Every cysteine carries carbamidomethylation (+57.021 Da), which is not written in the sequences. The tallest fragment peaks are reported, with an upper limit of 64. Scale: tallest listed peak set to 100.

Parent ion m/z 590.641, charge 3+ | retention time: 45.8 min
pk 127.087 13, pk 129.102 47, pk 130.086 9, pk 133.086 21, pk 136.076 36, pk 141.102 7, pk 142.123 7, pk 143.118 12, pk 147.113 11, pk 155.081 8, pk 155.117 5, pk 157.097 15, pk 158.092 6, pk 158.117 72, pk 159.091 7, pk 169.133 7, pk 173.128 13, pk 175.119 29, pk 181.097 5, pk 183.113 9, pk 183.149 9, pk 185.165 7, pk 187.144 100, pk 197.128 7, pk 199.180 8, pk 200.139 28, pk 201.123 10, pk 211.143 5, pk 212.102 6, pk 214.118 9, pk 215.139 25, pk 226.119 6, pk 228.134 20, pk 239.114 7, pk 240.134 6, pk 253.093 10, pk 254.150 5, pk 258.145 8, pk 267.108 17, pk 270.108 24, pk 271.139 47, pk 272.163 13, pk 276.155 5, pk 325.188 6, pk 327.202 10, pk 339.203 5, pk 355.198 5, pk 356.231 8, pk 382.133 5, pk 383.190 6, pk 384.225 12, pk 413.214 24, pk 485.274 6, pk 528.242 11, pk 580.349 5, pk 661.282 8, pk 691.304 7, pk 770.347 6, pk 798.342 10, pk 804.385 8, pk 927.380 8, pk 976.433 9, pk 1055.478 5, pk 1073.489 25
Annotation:
* 147.113 = y1 +K
* 276.155 = y2 +E
* 413.214 = y3 +H
* 528.242 = y4 +D
* 691.304 = y5 +Y
* 804.385 = y6 +L
* 976.433 = y8 +GD
* 1073.489 = y9 +P
* 215.139 = b2 +TL
* 272.163 = b3 +G
* 485.274 = b5 +VN
* 129.102 = y1-H2O
* 130.086 = y1-NH3
* 258.145 = y2-H2O
* 1055.478 = y9-H2O
* 197.128 = b2-H2O
* 254.150 = b3-H2O
* 580.349 = b6-H2O
* 187.144 = a2
* 270.108 = internal-PGD
* 271.139 = internal-GVN
* 327.202 = internal-VNL
* 382.133 = internal-DHE
* 383.190 = internal-PGDL
* 384.225 = internal-LGVN
* 661.282 = internal-PGDLYD
* 136.076 = imm. Y
First choice: TLGVNLVPGDLYDHEK, probability 99%
Modifications: none
Elemental formula: C79H124N20O26
Calculated monoisotopic mass: 1768.8996 Da
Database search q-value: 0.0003
Precursor neutral mass: 1768.901 Da

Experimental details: Digestion of the proteins employed trypsin. The spectra were recorded with HCD fragmentation.